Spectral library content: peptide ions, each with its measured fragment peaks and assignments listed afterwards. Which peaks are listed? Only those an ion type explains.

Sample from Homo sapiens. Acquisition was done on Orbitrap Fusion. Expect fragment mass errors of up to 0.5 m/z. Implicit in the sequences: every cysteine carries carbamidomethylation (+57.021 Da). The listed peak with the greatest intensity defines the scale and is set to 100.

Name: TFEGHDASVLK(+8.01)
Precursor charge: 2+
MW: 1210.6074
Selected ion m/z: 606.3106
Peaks
120.12 (16) <Imm-F>
137.09 (54) <y1-H2O+>
155.12 (41) <y1+>
221.11 (100) <a2+>
249.11 (24) <b2+>
268.16 (19) <y2+>
389.24 (8) <y7++>
417.87 (12) <y8++>
454.30 (12) <y4+>
482.38 (12) <y9++>
525.32 (13) <y5+>
555.72 (12) <y10++>
597.22 (8) <parent-H2O++>
640.34 (13) <y6+>
758.26 (10) <b7+>
777.44 (9) <y7+>
827.27 (18) <b8-H2O+>
828.21 (12) <b8-H2O+ M+1>
834.41 (24) <y8+>
835.45 (9) <y8+ M+1>
845.27 (15) <b8+>
846.27 (9) <b8+ M+1>
926.34 (16) <b9-H2O+>
927.35 (9) <b9-H2O+ M+1>
944.40 (8) <b9+>
945.44 (14) <y9-H2O+>
963.45 (21) <y9+>
964.44 (11) <y9+ M+1>
Probability correct: 99%

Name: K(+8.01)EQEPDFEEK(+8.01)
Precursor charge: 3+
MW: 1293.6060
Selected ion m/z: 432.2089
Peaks
120.15 (45) <Imm-F>
137.15 (100) <y1-H2O+>
155.14 (32) <y1+>
248.19 (28) <b2-H2O+>
266.14 (36) <b2+>
284.18 (21) <y2+>
376.20 (15) <b3-H2O+>
394.29 (15) <b3+>
395.24 (25) <y3-H2O+>
505.24 (9) <b4-H2O+>
523.27 (11) <b4+>
560.30 (18) <y4+>
675.31 (13) <y5+>
Probability correct: 99%

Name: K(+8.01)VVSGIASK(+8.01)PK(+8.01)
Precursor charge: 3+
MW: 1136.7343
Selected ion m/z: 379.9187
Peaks
137.05 (100) <y1-H2O+>
155.06 (20) <y1+>
212.13 (8) <b4++>
218.11 (6) <b2-H2O+>
234.19 (23) <y2-H2O+>
252.15 (58) <y2+>
317.14 (9) <b3-H2O+>
388.28 (9) <y3+>
404.22 (7) <b4-H2O+>
461.24 (7) <b5-H2O+>
475.29 (12) <y4+>
479.29 (20) <b5+>
546.25 (21) <y5+>
547.32 (8) <y5+ M+1>
716.29 (8) <y7+>
Probability correct: 99%

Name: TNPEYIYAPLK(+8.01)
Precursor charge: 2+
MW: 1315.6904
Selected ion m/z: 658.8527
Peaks
136.08 (19) <Imm-Y>
137.11 (38) <y1-H2O+>
155.05 (36) <y1+>
188.10 (12) <a2+>
199.11 (59) <b2-NH3+>
216.12 (46) <b2+>
268.13 (12) <y2+>
347.16 (10) <y3-H2O+>
365.26 (100) <y3+>
366.27 (11) <y3+ M+1>
425.07 (15) <b4-NH3+>
436.31 (40) <y4+>
437.26 (8) <y4+ M+1>
503.24 (18) <y8++>
542.31 (9) <y9-H2O++>
551.49 (31) <y9++>
599.34 (39) <y5+>
600.34 (16) <y5+ M+1>
712.41 (26) <y6+>
713.41 (9) <y6+ M+1>
875.47 (51) <y7+>
876.45 (34) <y7+ M+1>
1004.48 (28) <y8+>
1005.51 (19) <y8+ M+1>
1101.57 (37) <y9+>
1102.55 (25) <y9+ M+1>
Probability correct: 99%

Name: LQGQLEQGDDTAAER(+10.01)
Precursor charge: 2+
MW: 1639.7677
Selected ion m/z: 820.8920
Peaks
185.14 (27) <y1+>
214.13 (7) <a2+>
225.10 (24) <b2-NH3+>
242.13 (60) <b2+>
282.13 (6) <b3-NH3+>
296.22 (7) <y2-H2O+>
297.15 (27) <y2-NH3+>
299.19 (31) <b3+>
314.14 (22) <y2+>
385.19 (15) <y3+>
399.24 (7) <a4+>
410.20 (19) <b4-NH3+>
411.21 (7) <b4-NH3+ M+1>
427.20 (22) <b4+>
456.25 (14) <y4+>
512.37 (7) <a5+>
539.20 (9) <y5-H2O+>
557.29 (51) <y5+>
558.23 (10) <y5+ M+1>
662.95 (7) <y12-H2O++>
672.39 (31) <y6+>
673.33 (8) <y6+ M+1>
755.54 (15) <y14-H2O++>
787.32 (13) <y7+>
844.33 (87) <y8+>
845.31 (31) <y8+ M+1>
954.35 (18) <y9-H2O+>
955.38 (34) <y9-NH3+>
956.38 (13) <y9-NH3+ M+1>
972.39 (64) <y9+>
973.38 (28) <y9+ M+1>
1066.39 (9) <b10-H2O+>
1083.43 (22) <y10-H2O+>
1101.43 (100) <y10+>
1102.43 (52) <y10+ M+1>
1197.49 (6) <y11-NH3+>
1214.48 (76) <y11+>
1215.47 (45) <y11+ M+1>
1325.51 (6) <y12-NH3+>
1342.51 (8) <y12+>
1382.51 (9) <y13-NH3+>
1383.53 (6) <y13-NH3+ M+1>
1399.53 (89) <y13+>
1400.52 (67) <y13+ M+1>
Probability correct: 99%